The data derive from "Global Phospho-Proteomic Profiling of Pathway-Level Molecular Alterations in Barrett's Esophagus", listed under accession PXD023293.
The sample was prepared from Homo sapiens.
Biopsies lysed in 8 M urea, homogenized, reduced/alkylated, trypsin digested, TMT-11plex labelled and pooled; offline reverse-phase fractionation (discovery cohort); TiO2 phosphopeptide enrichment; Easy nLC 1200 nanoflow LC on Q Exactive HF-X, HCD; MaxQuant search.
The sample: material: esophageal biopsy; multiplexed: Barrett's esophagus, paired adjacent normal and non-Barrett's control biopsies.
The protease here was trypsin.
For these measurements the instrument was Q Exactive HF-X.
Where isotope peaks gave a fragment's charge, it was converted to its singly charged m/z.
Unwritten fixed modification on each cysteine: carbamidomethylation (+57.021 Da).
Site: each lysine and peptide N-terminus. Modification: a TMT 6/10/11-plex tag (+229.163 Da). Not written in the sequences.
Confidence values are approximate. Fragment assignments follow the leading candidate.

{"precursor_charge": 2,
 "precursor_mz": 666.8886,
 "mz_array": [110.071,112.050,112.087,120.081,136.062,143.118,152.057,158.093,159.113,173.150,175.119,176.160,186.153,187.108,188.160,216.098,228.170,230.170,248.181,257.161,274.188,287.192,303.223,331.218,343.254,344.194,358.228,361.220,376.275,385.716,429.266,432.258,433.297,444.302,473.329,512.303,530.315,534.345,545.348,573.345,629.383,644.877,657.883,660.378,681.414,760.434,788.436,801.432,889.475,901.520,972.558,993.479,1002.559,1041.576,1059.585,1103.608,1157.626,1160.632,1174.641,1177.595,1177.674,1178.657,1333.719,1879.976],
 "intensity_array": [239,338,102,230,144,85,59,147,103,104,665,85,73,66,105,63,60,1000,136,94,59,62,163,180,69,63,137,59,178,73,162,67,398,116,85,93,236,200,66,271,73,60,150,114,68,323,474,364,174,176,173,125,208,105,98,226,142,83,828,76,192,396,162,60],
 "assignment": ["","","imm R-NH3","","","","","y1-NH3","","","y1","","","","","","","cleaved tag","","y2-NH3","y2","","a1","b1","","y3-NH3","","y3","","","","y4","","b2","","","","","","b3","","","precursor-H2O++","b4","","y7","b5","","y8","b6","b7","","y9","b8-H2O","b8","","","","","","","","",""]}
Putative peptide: TLESQLASVR, very strong, 99%
Modified residues: only the fixed ones | Formula: C54[13C]4H102N15[15N]O19 | Monoisotopic mass: 1331.7612 Da | Intensity explained: 43% | Backbone bonds with an ion: 9 of 9 | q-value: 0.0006 | Protein match: Coiled-coil and C2 domain-containing protein 1B (CC2D1B, Q5T0F9) | Residues: 202-211 | Taxon: Homo sapiens